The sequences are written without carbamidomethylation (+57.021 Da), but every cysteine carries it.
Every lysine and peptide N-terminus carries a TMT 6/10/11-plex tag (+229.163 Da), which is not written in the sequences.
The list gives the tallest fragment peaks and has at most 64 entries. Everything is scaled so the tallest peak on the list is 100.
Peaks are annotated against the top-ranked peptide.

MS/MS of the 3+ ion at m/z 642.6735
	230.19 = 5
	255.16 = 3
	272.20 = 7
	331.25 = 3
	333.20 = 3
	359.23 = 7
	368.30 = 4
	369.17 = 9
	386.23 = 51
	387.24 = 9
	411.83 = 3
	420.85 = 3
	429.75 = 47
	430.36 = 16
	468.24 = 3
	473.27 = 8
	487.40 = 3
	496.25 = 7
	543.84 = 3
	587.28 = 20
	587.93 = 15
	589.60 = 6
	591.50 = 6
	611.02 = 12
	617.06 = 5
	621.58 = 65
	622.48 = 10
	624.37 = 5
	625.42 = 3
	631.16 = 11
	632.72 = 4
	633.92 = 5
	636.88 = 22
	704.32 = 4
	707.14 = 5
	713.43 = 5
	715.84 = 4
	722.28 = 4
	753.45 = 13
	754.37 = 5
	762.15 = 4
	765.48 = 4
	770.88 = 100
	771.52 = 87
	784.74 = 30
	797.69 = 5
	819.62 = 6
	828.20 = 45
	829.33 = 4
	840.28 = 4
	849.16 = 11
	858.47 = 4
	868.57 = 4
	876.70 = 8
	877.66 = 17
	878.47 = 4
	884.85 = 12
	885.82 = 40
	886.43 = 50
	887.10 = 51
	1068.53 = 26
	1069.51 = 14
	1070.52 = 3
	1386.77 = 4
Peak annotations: {"y2": 272.20, "y3": 386.23, "y5": 858.47, "y5^2": 429.75, "y6^2": 487.40, "y7^2": 543.84, "y8^2": 587.28, "y10^2": 715.84, "y11^2": 784.74, "b1": 359.23, "b2": 496.25, "b3": 624.37, "b4": 753.45, "b5": 840.28, "b7": 1068.53, "b8^2": 713.43, "b9^2": 770.88, "b10^2": 828.20, "b11^2": 876.70, "y2-NH3": 255.16, "y3-NH3": 369.17, "a1": 331.25, "p-H2O^3": 636.88, "y3 13C": 387.24, "b4 13C": 754.37, "b7 13C": 1069.51}
Peptide call: EHQESLDKDNPR, near certain
Monoisotopic mass: 1925.0008 Da
Error: -1.1 ppm
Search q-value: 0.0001
Taxon: Rattus norvegicus
Precursor neutral mass: 1924.999 Da
Order not fixed by the main ion series: none

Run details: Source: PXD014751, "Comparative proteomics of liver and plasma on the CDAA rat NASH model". Organism: Rattus norvegicus. Recorded for this sample: strain: Han Wistar (RjHan:WI); time: 12 weeks on diet; diet: CDAA and CSAA animals mixed in one TMT plex. The protein sample was treated with trypsin for digestion. Instrument: Orbitrap Fusion Lumos, CID. Fragment masses are of low resolution, good to about 0.5 m/z.